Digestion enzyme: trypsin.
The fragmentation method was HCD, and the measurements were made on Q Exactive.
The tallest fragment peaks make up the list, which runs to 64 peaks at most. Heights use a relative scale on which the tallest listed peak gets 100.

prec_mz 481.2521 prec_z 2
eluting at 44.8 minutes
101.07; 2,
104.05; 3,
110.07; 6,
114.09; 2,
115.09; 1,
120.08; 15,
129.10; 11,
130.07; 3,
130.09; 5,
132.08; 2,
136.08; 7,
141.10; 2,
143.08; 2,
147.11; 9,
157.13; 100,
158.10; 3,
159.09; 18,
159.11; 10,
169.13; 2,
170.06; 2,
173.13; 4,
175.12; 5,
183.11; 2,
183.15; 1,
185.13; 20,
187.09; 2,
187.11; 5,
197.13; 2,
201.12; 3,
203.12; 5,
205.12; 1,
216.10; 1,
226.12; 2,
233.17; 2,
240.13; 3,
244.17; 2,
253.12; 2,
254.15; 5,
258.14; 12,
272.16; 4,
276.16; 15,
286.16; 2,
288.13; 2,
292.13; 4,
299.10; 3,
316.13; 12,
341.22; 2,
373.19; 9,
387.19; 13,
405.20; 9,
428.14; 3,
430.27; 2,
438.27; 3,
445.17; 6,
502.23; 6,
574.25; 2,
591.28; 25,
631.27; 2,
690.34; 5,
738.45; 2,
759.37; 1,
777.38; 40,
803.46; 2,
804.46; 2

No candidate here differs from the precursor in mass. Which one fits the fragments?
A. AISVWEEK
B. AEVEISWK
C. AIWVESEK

The answer is A. Matched b and y ions per candidate: 8 for A, 1 for B and 4 for C.

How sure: 0.99
Peaks accounted for:
* 129.10 = y1-H2O
* 130.09 = y1-NH3
* 147.11 = y1
* 157.13 = a2
* 159.09 = immonium W
* 159.11 = internal-SV-CO
* 173.13 = internal-IS-CO
* 183.11 = internal-IS-H2O
* 185.13 = b2
* 187.11 = internal-SV
* 201.12 = internal-IS
* 244.17 = a3
* 254.15 = b3-H2O
* 258.14 = y2-H2O
* 272.16 = b3
* 276.16 = y2
* 286.16 = internal-VW
* 316.13 = internal-WE
* 373.19 = internal-SVW
* 387.19 = y3-H2O
* 405.20 = y3
* 445.17 = internal-WEE
* 502.23 = internal-SVWE
* 574.25 = y4-NH3
* 591.28 = y4
* 690.34 = y5
* 759.37 = y6-H2O
* 777.38 = y6